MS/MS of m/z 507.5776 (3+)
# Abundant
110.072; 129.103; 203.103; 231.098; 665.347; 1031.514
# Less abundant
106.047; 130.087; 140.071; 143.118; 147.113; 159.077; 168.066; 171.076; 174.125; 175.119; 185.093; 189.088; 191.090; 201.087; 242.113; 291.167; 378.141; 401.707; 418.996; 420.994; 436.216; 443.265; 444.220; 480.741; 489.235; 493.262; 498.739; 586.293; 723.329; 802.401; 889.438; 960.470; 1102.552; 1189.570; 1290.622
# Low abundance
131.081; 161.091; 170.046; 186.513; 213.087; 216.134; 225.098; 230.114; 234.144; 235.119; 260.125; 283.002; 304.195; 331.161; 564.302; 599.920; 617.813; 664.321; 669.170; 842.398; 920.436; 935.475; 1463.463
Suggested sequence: TETSAAASHTATTGSK
Confidence: almost certain, 99%
Alternative assignments: n/a
Mods: none
Elemental formula: C60H101N19O27
Theoretical neutral mass: 1519.7114 Da
Matched intensity: 68%
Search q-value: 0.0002
Protein: Ribonucleoside-diphosphate reductase subunit beta (nrdB1, A0ABY3YYL9)
Position in protein: 12-27
Taxon: Streptomyces rimosus
Observed mass: 1519.711 Da
Stretches of unproven order: T1-E2
Fragment ions:
203.103,a2
129.103,y1-H2O
231.098,b2
110.072,imm(H)
665.347,y7
1031.514,y11
889.438,y9
1290.622,y14
147.113,y1
1102.552,y12
1189.570,y13
242.113,internal TSA-H2O
159.077,internal SA
291.167,y3
960.470,y10
171.076,internal TS-H2O
130.087,y1-NH3
189.088,internal TS
401.707,y8++
802.401,y8
586.293,y13-H2O++
436.216,y9-H2O++
493.262,y5
480.741,y10++
234.144,y2
225.098,internal SH
260.125,internal TSA
331.161,internal TSAA
213.087,b2-H2O
230.114,internal SAA
216.134,y2-H2O
564.302,y6
161.091,internal TS-CO
131.081,internal SA-CO

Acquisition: Species: Streptomyces rimosus subsp. rimosus. The sample: material: cells. The peptides result from digestion with trypsin. Note that the instrument was Q Exactive HF. Charge deconvolution was applied to those fragments whose charge was readable.